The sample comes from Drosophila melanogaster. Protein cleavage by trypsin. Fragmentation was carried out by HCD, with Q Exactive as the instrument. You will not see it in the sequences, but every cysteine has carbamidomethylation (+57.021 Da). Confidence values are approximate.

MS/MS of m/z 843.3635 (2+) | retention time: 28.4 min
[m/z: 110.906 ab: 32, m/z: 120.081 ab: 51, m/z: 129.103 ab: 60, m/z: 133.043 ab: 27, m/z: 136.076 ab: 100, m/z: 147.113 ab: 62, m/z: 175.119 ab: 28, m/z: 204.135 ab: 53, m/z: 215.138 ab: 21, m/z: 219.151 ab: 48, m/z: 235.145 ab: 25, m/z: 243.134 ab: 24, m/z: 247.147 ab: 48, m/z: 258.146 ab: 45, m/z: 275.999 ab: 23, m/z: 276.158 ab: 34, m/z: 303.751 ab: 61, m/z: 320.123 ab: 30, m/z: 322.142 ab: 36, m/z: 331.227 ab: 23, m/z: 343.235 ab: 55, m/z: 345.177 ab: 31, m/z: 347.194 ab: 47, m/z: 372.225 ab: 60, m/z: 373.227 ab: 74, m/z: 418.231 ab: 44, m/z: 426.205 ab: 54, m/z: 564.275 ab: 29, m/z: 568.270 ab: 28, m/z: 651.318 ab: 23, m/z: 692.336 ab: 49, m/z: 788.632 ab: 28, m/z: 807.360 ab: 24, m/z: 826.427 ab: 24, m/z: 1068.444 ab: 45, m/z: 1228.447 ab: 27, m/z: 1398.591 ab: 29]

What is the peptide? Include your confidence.
SSIGICCTDQSTSNR
Confidence in the match: confident, 99%

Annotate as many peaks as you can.
C(cam) immonium at 133.04, y1 at 175.12, b4 at 345.18, y5 at 564.28, y6 at 692.34, y7 at 807.36, y9 at 1068.44, y12 at 1398.59

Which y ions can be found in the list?
y1, y5, y6, y7, y9 and y12.

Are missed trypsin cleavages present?
No missed sites.

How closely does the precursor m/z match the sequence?
The m/z should be 843.3645 in theory, so the error is -1.2 ppm.